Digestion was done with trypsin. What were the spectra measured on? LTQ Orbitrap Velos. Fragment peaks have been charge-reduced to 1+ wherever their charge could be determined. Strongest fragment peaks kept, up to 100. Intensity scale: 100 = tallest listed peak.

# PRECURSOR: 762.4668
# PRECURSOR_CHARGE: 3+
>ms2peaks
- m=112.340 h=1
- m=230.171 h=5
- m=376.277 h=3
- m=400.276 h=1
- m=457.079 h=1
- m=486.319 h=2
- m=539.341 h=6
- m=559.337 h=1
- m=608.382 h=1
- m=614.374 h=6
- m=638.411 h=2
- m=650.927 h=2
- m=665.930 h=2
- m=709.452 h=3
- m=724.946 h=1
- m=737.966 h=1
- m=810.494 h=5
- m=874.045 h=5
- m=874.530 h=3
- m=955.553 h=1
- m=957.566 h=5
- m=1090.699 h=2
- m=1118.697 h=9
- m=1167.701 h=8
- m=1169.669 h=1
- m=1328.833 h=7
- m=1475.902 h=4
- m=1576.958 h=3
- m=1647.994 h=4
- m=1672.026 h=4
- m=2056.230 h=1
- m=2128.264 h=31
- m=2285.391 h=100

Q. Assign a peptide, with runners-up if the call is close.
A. (+229.16)-GLVDK(+229.16)FPLFTAVYK(+229.16)
Confidence: 0.99

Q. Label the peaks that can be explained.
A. 376.28 y1 | 539.34 y2 | 638.41 y3 | 709.45 y4 | 810.49 y5 | 957.57 y6 | 1167.70 y8 | 1672.03 y10 | 400.28 b2 | 614.37 b4 | 486.32 b5²⁺ | 1118.70 b6 | 608.38 b7²⁺ | 1328.83 b8 | 1475.90 b9 | 1576.96 b10 | 1647.99 b11 | 874.05 b12²⁺ | 955.55 b13²⁺ | 1090.70 a6 | 2285.39 prec | 230.17 tag ion

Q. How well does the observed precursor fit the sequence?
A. Against the calculated m/z of 762.4674, the error is -0.8 ppm.

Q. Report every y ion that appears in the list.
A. y1, y2, y3, y4, y5, y6, y8 and y10.

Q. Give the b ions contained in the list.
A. b2, b4, b5, b6, b7, b8, b9, b10, b11, b12 and b13.

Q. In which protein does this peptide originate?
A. Glycerol-3-phosphate dehydrogenase [NAD(+)], cytoplasmic (Gpd1, P13707), residues 314 to 327.